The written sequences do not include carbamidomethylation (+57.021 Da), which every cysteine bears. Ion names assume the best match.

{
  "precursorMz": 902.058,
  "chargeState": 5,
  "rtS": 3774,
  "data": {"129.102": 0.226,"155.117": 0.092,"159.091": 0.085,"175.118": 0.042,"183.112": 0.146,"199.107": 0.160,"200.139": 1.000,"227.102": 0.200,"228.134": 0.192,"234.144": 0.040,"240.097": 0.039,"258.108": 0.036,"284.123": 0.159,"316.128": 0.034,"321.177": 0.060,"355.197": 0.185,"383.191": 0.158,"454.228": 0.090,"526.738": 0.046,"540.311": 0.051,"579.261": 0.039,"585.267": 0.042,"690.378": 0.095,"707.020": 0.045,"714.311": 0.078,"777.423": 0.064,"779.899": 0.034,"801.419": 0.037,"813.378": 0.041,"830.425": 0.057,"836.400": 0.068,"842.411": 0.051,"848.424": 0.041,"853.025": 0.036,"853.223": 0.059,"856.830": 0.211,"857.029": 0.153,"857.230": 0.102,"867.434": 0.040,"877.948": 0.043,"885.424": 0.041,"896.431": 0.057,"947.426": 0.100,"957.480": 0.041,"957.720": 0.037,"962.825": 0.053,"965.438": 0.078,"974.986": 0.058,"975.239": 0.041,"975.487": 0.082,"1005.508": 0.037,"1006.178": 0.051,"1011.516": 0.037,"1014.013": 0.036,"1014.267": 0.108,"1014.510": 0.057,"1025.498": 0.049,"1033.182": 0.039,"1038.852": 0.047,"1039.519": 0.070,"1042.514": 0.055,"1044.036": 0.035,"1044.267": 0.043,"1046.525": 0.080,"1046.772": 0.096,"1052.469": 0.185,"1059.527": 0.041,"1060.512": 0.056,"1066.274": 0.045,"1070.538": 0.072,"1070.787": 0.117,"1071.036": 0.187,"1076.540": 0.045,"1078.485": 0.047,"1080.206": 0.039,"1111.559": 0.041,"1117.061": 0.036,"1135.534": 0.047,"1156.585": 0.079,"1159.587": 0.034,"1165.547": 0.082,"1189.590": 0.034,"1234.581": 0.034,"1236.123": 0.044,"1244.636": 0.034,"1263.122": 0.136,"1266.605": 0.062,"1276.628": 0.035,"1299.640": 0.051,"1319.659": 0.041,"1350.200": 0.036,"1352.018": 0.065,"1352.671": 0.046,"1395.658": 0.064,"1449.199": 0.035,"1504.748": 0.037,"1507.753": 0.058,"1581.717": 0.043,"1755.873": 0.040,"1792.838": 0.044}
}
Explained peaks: 234.144 y2+, 321.177 y3+, 579.261 y5+, 836.400 y7+, 965.438 y8+, 1052.469 y9+, 526.738 y9++, 1165.547 y10+, 1266.605 y11+, 1395.658 y12+, 1581.717 y13+, 896.431 y15++, 1263.122 y21++, 842.411 y21+++, 1319.659 y22++, 1504.748 y25++, 1299.640 y33+++, 228.134 b2+, 454.228 b4+, 947.426 y8-H2O+, 1352.671 b13-H2O+, 200.139 a2+, 284.123 PEG internal, 355.197 KEP internal, 383.191 PEGV internal, 585.267 PEGVAM internal, 159.091 imm W
Possible peptides: {"NLPEGVAMEVTKTQLEQLPEHIKEPIWETLSEEKEESKS": "fairly high"}
Mods: none | Monoisotopic mass: 4505.2523 Da | Bond coverage: 17 of 38 | Organism: Homo sapiens | Neutral mass: 4505.254 Da | Order taken from the database: N1-L2, P3-E4, G5-V6, A7-Q14, L15-Q17, P19-E24, P25-I26, E33-K34, K38-S39

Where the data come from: The sample was obtained from Homo sapiens. Experimental condition: clinical group: histologically normal; time: fetal; material: testis; extract: basic reversed-phase peptide fractionation; method: basic reversed-phase fractionation, LTQ Orbitrap Elite; fraction: 10. Fragmentation was done with HCD.